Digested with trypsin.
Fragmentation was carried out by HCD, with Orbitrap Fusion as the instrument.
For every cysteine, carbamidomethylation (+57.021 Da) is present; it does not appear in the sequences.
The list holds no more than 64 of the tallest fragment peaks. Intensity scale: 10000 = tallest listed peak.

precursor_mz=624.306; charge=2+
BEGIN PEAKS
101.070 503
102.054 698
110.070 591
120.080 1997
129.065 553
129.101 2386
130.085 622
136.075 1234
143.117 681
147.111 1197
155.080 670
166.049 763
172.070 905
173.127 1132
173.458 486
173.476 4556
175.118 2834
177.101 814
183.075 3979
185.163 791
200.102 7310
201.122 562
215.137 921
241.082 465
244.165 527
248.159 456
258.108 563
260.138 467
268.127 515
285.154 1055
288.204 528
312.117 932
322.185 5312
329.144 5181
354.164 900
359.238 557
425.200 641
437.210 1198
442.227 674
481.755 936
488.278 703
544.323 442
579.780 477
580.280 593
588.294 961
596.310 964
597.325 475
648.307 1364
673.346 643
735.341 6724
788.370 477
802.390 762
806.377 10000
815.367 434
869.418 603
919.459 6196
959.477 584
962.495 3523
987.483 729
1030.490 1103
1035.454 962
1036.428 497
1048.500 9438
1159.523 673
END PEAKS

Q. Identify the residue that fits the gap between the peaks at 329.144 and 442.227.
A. The two peaks differ by 113.083; this matches leucine or isoleucine (L/I), residue mass 113.084.

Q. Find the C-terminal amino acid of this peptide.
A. Arginine [R].

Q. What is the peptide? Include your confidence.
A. AQELASCEALR
Reliability: 99%

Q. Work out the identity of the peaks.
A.
101.070,imm Q
102.054,imm E
175.118,y1
183.075,b2-NH3
200.102,b2
258.108,internal-QE
288.204,y2
312.117,b3-NH3
329.144,b3
359.238,y3
425.200,b4-NH3
442.227,b4
488.278,y4
579.780,y10-H2O^2
580.280,y10-H2O^2 M+1
648.307,y5
735.341,y6
788.370,y7-H2O
806.377,y7
919.459,y8
1030.490,y9-H2O
1048.500,y9
1159.523,y10-NH3

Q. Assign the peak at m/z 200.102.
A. mz=200.102; ion=b2; description=the first 2 residues (AQ), charge 1+

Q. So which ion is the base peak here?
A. At m/z 806.377: y7, corresponding to the last 7 residues (ASCEALR), charge 1+.

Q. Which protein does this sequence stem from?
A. WD repeat-containing protein 18 (ROHU_036140, A0A498NJJ6), residues 154 to 164 (not unique: other genes encoding it, 1).

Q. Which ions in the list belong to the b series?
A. b2, b3 and b4.